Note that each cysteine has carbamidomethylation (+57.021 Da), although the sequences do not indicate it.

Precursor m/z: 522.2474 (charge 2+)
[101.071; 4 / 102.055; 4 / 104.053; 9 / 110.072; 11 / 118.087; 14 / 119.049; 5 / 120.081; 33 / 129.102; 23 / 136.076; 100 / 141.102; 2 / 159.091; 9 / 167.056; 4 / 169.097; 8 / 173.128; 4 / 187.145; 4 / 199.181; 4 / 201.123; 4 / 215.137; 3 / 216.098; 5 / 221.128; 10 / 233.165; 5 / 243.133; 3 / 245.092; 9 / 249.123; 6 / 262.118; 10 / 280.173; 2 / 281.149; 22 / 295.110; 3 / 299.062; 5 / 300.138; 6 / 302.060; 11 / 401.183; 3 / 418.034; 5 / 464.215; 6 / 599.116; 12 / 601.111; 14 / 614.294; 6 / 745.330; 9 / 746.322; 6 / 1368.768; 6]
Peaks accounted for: [(118.087, "y1"), (281.149, "y2"), (249.123, "b2"), (464.215, "b4"), (614.294, "b6-H2O"), (745.330, "b7-H2O"), (746.322, "b7-NH3"), (221.128, "a2"), (141.102, "internal-PA-CO"), (169.097, "internal-PA"), (216.098, "internal-NT"), (262.118, "internal-FN"), (295.110, "internal-MY"), (300.138, "internal-PAM"), (401.183, "internal-TPAM"), (104.053, "Imm-M"), (120.081, "Imm-F"), (136.076, "Imm-Y")]
Potential peptides:
1. TFNTPAMYV [98%]
PTMs: none
Molecular formula: C48H70N10O14S
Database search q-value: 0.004
Observed mass: 1042.480 Da
Residues whose order the peaks leave open: T1-F2, N3-T4, P5-M7

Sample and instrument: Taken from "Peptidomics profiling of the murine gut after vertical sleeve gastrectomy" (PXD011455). Sample origin: Mus musculus. Recorded for this sample: extract: 80% acetonitrile supernatant, HLB solid phase extraction, reduced and alkylated peptides. These peptides were analyzed without prior protease digestion. Measurements were performed with Q Exactive as the instrument.